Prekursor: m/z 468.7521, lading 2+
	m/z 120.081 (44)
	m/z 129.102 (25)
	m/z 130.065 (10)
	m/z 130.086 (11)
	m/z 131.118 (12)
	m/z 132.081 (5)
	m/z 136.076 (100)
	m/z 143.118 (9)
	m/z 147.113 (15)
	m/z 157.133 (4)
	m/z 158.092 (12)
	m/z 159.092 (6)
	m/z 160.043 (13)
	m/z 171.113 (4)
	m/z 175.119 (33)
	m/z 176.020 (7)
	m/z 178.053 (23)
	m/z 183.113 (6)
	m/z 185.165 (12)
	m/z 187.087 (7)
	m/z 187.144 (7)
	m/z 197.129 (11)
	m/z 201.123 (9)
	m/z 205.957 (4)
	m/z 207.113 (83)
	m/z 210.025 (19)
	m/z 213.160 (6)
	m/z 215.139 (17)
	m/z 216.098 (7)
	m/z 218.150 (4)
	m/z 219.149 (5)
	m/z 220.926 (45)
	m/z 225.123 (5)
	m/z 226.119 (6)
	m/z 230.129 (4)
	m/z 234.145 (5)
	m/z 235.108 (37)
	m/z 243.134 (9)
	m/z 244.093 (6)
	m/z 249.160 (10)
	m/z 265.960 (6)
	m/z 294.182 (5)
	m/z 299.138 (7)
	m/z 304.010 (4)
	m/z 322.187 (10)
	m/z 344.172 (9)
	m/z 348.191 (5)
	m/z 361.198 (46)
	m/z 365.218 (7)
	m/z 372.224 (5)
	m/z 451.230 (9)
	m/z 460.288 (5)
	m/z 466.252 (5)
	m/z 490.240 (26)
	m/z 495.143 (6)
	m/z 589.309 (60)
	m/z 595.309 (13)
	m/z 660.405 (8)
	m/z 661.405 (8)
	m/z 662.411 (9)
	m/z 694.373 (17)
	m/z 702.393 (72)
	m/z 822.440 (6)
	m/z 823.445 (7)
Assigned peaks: 175.12 = y1 +R | 361.20 = y2 +W | 490.24 = y3 +E | 589.31 = y4 +V | 702.39 = y5 +I | 235.11 = b2 +AY | 348.19 = b3 +I | 158.09 = y1-NH3 | 344.17 = y2-NH3 | 207.11 = a2 | 185.17 = internal IV-CO | 213.16 = internal IV | 136.08 = immonium Y | 159.09 = immonium W
Peptide: AYIVEWR [firm]
Monoisotopic mass: 935.4865 Da | Precursor error: +3.4 ppm | Intensity explained: 50% | Cleavages seen: 5 of 6 | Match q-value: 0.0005 | Source protein: Cullin-5 (CUL5, Q93034) | Residues: 92-98 | Measured neutral mass: 935.490 Da | Order taken from the database: A1-Y2

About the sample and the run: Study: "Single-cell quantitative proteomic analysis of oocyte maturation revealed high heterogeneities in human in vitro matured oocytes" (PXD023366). Derived from Homo sapiens. Conditions of this sample: material: oocyte (single cell); time: metaphase II; treatment: in vivo maturation. Digestion was done with trypsin. The fragmentation method was HCD, and the measurements were made on Q Exactive HF.